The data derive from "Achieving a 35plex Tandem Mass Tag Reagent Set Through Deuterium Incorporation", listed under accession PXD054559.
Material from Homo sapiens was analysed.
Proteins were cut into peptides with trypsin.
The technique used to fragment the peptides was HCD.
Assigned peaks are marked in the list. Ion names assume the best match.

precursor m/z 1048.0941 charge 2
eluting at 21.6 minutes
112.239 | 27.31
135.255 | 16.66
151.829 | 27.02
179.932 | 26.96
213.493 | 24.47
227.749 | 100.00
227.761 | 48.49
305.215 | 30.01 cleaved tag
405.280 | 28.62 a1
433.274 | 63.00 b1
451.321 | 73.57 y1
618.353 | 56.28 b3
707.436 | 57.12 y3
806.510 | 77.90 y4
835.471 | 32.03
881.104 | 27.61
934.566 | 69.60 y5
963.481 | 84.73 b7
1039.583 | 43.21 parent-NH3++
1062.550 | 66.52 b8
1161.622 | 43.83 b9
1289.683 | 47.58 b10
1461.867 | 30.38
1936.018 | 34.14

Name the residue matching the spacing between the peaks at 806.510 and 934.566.
They sit 128.056 apart, and that matches glutamine (Q) (residue mass 128.059).

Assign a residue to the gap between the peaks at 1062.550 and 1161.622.
The spacing of 99.072 matches valine (V), whose residue mass is 99.068.

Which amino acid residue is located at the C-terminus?
Lysine, i.e. K.

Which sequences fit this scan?
  [TMTpro]-QGQSNSGVVQVQQK[TMTpro], 0.99

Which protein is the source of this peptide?
Nucleosome-remodeling factor subunit BPTF (BPTF, Q12830), residues 2120 to 2133.